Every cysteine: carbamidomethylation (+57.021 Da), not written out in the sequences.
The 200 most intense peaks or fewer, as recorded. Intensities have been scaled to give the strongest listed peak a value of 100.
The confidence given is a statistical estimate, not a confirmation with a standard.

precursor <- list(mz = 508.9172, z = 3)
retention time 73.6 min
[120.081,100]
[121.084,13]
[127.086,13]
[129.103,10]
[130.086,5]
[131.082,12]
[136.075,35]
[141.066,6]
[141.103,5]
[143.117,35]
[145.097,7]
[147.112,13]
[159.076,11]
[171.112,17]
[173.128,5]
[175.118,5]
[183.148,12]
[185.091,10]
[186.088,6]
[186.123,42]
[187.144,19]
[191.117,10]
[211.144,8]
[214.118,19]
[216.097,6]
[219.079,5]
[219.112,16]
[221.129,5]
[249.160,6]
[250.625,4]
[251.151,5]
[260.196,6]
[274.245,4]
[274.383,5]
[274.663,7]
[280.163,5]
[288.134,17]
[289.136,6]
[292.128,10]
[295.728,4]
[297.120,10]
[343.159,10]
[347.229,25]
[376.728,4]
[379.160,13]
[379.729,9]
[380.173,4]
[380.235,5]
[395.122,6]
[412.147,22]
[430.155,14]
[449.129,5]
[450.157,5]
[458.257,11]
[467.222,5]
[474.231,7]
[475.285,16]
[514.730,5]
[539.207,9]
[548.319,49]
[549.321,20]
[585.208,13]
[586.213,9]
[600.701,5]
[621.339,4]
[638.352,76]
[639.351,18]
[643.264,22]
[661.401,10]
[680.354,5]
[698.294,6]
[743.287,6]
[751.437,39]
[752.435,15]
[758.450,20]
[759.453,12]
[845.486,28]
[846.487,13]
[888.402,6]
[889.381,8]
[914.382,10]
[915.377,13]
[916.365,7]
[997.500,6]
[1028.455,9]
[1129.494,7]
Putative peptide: NVEGQDMLYQSLK, probability 99%
Mods: none
Chemical formula: C65H105N17O23S
Precursor mass error: +0.5 ppm
Neutral mass: 1523.730 Da
Ions assigned: 147.112 is y1 | 260.196 is y2 | 347.229 is y3 | 475.285 is y4 | 638.352 is y5 | 751.437 is y6 | 997.500 is y8 | 214.118 is b2 | 343.159 is b3 | 643.264 is b6 | 129.103 is y1-H2O | 130.086 is y1-NH3 | 458.257 is y4-NH3 | 186.123 is a2 | 379.160 is internal YQS | 430.155 is internal EGQD | 136.075 is Y immonium | 639.351 is y5 isotope | 752.435 is y6 isotope
Apparently also in the isolation window: AVSPLPYLR/2 at m/z 508.30, with 171.112 is b2 | 175.118 is y1 | 548.319 is y4 | 661.401 is y5 | 758.450 is y6 | 845.486 is y7

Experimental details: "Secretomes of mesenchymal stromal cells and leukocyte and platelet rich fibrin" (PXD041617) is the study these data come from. The sample was sourced from Homo sapiens. Sample details: material: L-PRF conditioned medium; extract: conditioned medium, 3 kDa ultrafiltration. Peptides were generated by digestion with trypsin. MS/MS on LTQ Orbitrap Elite, fragmentation by HCD.